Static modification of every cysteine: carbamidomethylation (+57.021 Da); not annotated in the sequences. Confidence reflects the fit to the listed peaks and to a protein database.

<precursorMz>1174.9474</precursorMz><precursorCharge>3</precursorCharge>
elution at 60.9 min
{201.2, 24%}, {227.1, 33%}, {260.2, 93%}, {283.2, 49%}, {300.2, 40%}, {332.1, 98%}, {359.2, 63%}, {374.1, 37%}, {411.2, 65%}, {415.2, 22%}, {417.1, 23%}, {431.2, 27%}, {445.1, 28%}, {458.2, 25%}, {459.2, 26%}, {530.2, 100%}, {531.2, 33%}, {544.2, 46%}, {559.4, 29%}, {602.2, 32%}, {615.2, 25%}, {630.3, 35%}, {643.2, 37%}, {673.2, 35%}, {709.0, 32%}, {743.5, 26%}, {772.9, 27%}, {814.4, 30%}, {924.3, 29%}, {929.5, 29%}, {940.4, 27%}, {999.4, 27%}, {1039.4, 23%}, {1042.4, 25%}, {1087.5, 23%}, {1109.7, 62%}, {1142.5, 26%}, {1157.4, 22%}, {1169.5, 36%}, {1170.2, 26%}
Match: VVTDDIGASYYRPEMPNAKPEFIDALATVVLK
Probability correct: 90%
Other contenders: none
Precursor mass error: +2.5 ppm; Bond coverage: 13 of 31; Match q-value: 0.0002; Organism: Bacillus subtilis; Order not fixed by the main ion series: V1-T3, G7-F22, L31-K32
Explained peaks: {"260.2": "y2", "300.2": "b3", "359.2": "y3", "415.2": "b4", "458.2": "y4", "530.2": "b5", "531.2": "b5 13C", "559.4": "y5", "615.2": "a6", "630.3": "y6", "643.2": "b6", "743.5": "y7", "772.9": "y14^2 or b21-H2O^3", "814.4": "y8", "929.5": "y9", "1042.4": "y10"}

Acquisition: Taxonomy: Bacillus subtilis subsp. subtilis NCIB 3610 = ATCC 6051 = DSM 10. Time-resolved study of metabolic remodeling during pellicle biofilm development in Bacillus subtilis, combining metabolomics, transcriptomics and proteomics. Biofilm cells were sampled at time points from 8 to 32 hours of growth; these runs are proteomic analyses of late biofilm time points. The enzyme used for digestion was trypsin. Fragmented by HCD. Low-resolution MS/MS; allow 0.5 m/z on fragment masses.